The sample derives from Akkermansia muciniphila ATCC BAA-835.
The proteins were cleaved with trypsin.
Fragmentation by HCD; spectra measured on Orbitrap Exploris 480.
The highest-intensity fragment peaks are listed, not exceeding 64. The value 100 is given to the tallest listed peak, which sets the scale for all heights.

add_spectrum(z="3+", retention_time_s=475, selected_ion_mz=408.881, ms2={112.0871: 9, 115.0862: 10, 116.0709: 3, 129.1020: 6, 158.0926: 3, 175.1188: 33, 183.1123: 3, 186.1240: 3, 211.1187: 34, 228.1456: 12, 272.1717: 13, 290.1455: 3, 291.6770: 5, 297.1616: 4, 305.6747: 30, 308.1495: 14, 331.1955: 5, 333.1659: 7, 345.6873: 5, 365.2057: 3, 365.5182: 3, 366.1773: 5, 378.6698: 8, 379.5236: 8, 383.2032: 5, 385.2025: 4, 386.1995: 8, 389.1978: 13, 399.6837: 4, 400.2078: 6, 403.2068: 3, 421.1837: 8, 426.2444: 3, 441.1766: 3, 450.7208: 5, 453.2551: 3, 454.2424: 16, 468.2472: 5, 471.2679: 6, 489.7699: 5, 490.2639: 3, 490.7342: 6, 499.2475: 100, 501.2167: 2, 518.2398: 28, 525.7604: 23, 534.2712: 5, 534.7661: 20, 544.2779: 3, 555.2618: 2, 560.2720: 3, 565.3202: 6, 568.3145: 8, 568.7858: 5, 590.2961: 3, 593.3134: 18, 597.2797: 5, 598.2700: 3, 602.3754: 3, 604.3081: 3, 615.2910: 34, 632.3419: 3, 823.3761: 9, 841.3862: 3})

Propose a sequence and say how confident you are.
1. ARPERPPMDR [high]

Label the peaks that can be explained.
175.1188 (y1+), 290.1455 (y2+), 421.1837 (y3+), 518.2398 (y4+), 615.2910 (y5+), 308.1495 (y5++), 386.1995 (y6++), 450.7208 (y7++), 499.2475 (y8++), 333.1659 (y8+++), 385.2025 (y9+++), 228.1456 (b2+), 454.2424 (b4+), 305.6747 (b5++), 468.2472 (b8++), 525.7604 (b9++), 158.0926 (y1-NH3+), 501.2167 (y4-NH3+), 597.2797 (y5-H2O+), 598.2700 (y5-NH3+), 490.7342 (y8-NH3++), 568.7858 (y9-NH3++), 211.1187 (b2-NH3+), 593.3134 (b5-NH3+), 297.1616 (b5-NH3++), 345.6873 (b6-NH3++), 426.2444 (a4+), 403.2068 (prec-NH3+++), 383.2032 (internal RPE), 441.1766 (internal PPMD), 112.0871 (imm. R-NH3)